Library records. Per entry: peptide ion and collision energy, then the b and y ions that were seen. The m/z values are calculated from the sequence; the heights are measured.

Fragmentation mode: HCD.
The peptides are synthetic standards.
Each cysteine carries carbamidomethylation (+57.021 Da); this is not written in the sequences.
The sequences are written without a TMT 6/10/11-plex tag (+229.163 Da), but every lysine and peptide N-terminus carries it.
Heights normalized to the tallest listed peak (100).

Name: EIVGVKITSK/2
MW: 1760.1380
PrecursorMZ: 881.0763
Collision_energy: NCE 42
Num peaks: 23
359.213 100 b1
376.276 23 y1
463.308 18 y2
472.297 54 b2
517.852 5 y5 2+
542.860 8 b6 2+
564.355 28 y3
567.387 2 y6 2+
571.365 33 b3
595.897 10 y7 2+
628.387 42 b4
645.431 6 y8 2+
677.440 19 y4
701.974 6 y9 2+
727.455 23 b5
1034.697 16 y5
1084.713 18 b6
1133.766 4 y6
1190.787 16 y7
1197.797 5 b7
1289.856 8 y8
1298.845 2 b8
1402.940 4 y9

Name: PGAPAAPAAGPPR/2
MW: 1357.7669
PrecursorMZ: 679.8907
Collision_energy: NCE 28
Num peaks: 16
175.119 4 y1
369.224 5 y3
384.244 11 b2
426.246 4 y4
455.282 100 b3
623.371 8 b5
665.373 16 y7
694.409 25 b6
736.410 6 y8
807.447 4 y9
862.498 5 b8
904.500 88 y10
933.536 9 b9
975.537 6 y11
990.557 21 b10
1032.558 8 y12

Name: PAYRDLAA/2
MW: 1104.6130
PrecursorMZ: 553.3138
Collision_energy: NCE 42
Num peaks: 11
161.092 23 y2
359.216 20 b4 2+
398.260 62 b2
416.729 100 b5 2+
473.271 12 b6 2+
508.790 10 b7 2+
545.304 7 y5
561.323 51 b3
708.367 12 y6
779.405 14 y7
832.451 6 b5

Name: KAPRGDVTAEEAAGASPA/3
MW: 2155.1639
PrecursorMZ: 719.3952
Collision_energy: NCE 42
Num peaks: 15
187.108 100 y2
274.140 11 y3
456.313 2 b4 2+
542.337 18 b6 2+
587.428 4 b1
591.872 2 b7 2+
642.395 7 b8 2+
658.465 2 b2
677.914 11 b9 2+
742.435 32 b10 2+
806.957 40 b11 2+
842.475 16 b12 2+
877.994 7 b13 2+
906.504 11 b14 2+
942.023 1 b15 2+

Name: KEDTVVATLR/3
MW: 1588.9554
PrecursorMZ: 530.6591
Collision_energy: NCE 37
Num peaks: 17
175.119 85 y1
288.203 6 y2
294.218 6 b1 2+
358.739 12 b2 2+
389.251 5 y3
416.252 100 b3 2+
460.288 11 y4
466.776 38 b4 2+
516.310 78 b5 2+
559.356 15 y5
565.845 49 b6 2+
601.363 44 b7 2+
651.887 17 b8 2+
658.425 8 y6
759.472 41 y7
874.499 9 y8
1003.542 8 y9